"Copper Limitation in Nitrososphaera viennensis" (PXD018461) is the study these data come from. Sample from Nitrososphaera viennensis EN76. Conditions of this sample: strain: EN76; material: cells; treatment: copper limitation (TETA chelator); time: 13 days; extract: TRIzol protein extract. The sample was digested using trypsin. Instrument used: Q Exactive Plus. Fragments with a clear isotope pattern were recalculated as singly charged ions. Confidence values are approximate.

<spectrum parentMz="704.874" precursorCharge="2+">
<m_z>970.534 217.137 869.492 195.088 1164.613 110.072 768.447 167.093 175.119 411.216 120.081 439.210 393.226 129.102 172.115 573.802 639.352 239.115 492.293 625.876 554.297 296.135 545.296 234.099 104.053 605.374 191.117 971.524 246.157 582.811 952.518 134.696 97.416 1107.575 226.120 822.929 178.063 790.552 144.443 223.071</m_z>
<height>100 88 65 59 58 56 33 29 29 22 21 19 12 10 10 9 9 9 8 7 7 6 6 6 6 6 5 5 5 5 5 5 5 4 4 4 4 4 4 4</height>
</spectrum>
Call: MIGHTTYLVFAR
Confidence: 0.99
Could also be: n/a
Modified residues: none | Formula: C65H101N17O16S | Calculated monoisotopic mass: 1407.7333 Da | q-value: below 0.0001 | Species: Nitrososphaera viennensis
Annotated peaks:
175.119 y1 +R
246.157 y2 +A
393.226 y3 +F
492.293 y4 +V
605.374 y5 +L
768.447 y6 +Y
869.492 y7 +T
970.534 y8 +T
1107.575 y9 +H
554.297 y9^2
1164.613 y10 +G
582.811 y10^2
639.352 y11^2 +I
439.210 b4
952.518 y8-H2O
545.296 y9-H2O^2
573.802 y10-H2O^2
217.137 a2
411.216 a4
167.093 int GH-CO
195.088 int GH
239.115 int HT
296.135 int GHT
104.053 M immonium
110.072 H immonium
120.081 F immonium